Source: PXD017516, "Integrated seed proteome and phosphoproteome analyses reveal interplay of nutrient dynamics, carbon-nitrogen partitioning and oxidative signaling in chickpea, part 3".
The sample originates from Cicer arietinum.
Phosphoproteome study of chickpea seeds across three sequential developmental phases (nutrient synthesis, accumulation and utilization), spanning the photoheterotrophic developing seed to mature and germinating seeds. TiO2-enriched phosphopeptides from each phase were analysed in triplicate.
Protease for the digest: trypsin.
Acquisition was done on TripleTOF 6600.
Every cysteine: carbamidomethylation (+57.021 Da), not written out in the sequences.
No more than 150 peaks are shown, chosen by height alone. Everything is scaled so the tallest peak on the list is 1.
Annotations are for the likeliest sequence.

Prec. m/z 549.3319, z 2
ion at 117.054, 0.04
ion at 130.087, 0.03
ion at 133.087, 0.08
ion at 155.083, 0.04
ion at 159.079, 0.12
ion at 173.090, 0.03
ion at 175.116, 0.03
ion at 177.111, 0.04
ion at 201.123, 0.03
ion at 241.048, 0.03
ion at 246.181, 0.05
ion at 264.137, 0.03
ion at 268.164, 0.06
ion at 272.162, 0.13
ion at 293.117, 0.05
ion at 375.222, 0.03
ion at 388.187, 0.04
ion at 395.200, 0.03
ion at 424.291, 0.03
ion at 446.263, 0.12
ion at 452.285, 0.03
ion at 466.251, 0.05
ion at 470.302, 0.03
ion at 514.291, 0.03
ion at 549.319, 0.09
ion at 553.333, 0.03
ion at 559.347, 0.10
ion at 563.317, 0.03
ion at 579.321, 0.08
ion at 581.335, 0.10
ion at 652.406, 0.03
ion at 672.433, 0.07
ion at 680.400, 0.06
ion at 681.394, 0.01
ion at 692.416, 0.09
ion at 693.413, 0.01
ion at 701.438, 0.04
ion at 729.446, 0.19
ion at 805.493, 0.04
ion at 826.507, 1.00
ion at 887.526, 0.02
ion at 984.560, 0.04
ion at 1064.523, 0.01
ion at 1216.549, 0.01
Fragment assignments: y2 (246.181); y3 (375.222); y4 (446.263); y5 (559.347); y6 (672.433); y7 (729.446); y8 (826.507); y9++ (470.302); b2 (159.079); b3 (272.162); b7 (652.406); y1-NH3 (130.087); int(PG) (155.083); int(GLP) (268.164); int(PGLIAE) (581.335)
Possible identities: {"TGLPGLIAEVK": "99%"}
Modifications: none | Chemical formula: C50H88N12O15 | Monoisotopic mass: 1096.6492 Da | Precursor mass error: +0.0 ppm | Matched intensity: 65% | Backbone bonds with an ion: 8 of 10 | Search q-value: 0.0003 | Taxon: Cicer arietinum